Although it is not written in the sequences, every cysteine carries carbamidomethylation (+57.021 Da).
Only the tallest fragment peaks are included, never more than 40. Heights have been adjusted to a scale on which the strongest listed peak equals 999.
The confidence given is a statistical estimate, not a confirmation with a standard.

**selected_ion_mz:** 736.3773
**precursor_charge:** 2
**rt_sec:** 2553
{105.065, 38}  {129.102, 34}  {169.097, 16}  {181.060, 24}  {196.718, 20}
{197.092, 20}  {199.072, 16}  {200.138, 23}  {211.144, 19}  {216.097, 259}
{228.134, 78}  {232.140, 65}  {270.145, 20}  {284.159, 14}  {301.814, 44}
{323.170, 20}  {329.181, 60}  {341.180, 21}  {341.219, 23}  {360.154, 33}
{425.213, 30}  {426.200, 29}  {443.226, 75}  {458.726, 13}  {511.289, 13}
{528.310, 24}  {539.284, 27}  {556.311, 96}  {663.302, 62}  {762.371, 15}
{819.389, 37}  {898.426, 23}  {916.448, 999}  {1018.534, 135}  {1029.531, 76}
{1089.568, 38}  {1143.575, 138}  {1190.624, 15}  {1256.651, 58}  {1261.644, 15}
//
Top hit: SQINLPGVSQTDGR, very strong, 99%
Mods: none
Precursor error: -1.8 ppm
Backbone bonds with an ion: 8 of 13
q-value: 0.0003
Protein match: UBC core domain-containing protein (SMACR_03355, A0A8S8ZEU0)
Location: 159-172
Protein's organism: Sordaria macrospora
Observed mass: 1470.740 Da
Specificity: one end was not made by the enzyme
Assigned peaks:
- y2, 232.140
- y6, 663.302
- y7, 762.371
- y8, 819.389
- y9, 916.448
- y9++, 458.726
- y10, 1029.531
- y11, 1143.575
- y12, 1256.651
- b2, 216.097
- b3, 329.181
- b4, 443.226
- b5, 556.311
- y9-H2O, 898.426
- b2-NH3, 199.072
- b4-H2O, 425.213
- b4-NH3, 426.200
- b5-NH3, 539.284
- a5, 528.310
- int. IN-CO, 200.138
- int. LP, 211.144
- int. IN, 228.134
- int. PGVS, 341.180
- int. INL, 341.219

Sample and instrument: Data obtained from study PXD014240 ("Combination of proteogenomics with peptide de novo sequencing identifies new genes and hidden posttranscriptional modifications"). Biological source: Sordaria macrospora. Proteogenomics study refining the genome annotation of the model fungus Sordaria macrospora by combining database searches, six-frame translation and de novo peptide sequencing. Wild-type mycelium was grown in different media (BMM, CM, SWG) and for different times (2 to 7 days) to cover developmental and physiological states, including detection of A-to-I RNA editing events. Enzyme: trypsin.